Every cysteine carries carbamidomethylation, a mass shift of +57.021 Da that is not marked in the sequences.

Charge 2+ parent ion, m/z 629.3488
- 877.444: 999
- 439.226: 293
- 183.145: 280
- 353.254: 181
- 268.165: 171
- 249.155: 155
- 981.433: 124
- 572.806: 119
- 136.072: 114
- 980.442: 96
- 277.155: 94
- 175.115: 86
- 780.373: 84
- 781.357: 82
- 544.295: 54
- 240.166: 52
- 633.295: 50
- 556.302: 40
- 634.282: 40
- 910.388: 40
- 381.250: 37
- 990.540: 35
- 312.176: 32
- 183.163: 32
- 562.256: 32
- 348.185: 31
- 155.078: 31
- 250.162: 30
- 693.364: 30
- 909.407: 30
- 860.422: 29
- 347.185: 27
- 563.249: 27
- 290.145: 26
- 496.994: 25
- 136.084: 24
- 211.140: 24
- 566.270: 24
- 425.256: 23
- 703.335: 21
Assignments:
877.444 y7
439.226 y7^2
353.254 a4
268.165 b3
572.806 y10^2
544.295 y9^2
556.302 y4
381.250 b4
990.540 y8
312.176 y2
693.364 y5
860.422 y7-NH3
347.185 y5^2
425.256 y3
703.335 int PSHMIH
Candidates, best first:
- LGPIPSHMIHR (very strong)
PTMs: none; Molecular formula: C56H92N18O13S; Calculated monoisotopic mass: 1256.6812 Da; Protein match: Dual specificity protein kinase CLK3 (CLK3, P49761); Position in protein: 390-400; Organism: Homo sapiens; Measured neutral mass: 1256.683 Da; Residues whose order the peaks leave open: P5-S6, H10-R11

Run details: Sampled organism(s): Homo sapiens. Fragmentation method: HCD.